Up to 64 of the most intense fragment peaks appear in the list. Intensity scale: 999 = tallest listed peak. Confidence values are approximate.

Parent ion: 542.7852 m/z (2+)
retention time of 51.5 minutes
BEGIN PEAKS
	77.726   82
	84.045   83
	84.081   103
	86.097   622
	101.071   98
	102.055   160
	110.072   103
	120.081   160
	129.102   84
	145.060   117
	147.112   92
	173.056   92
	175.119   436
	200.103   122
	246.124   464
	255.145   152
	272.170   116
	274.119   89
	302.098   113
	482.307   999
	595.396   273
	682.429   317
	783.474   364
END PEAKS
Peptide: DGETSLPLPR (99%)
Formula: C46H77N13O17; Calculated monoisotopic mass: 1083.5560 Da; Bonds covered: 7 of 9; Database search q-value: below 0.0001; Observed mass: 1083.556 Da; Residues whose order the peaks leave open: D1-G2, P7-L8
Fragment annotation:
BEGIN PEAKS
	77.726   82 n/a
	84.045   83 imm(E-H2O)
	84.081   103 n/a
	86.097   622 imm(L/I)
	101.071   98 n/a
	102.055   160 imm(E)
	110.072   103 n/a
	120.081   160 n/a
	129.102   84 n/a
	145.060   117 a2
	147.112   92 n/a
	173.056   92 b2
	175.119   436 y1
	200.103   122 n/a
	246.124   464 n/a
	255.145   152 y2-NH3
	272.170   116 y2
	274.119   89 n/a
	302.098   113 b3
	482.307   999 y4
	595.396   273 y5
	682.429   317 y6
	783.474   364 y7
END PEAKS

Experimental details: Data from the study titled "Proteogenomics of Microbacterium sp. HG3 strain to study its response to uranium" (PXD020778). The sample is from Microbacterium sp. Peptides were generated by digestion with trypsin. The experiment used Q Exactive HF as its mass spectrometer.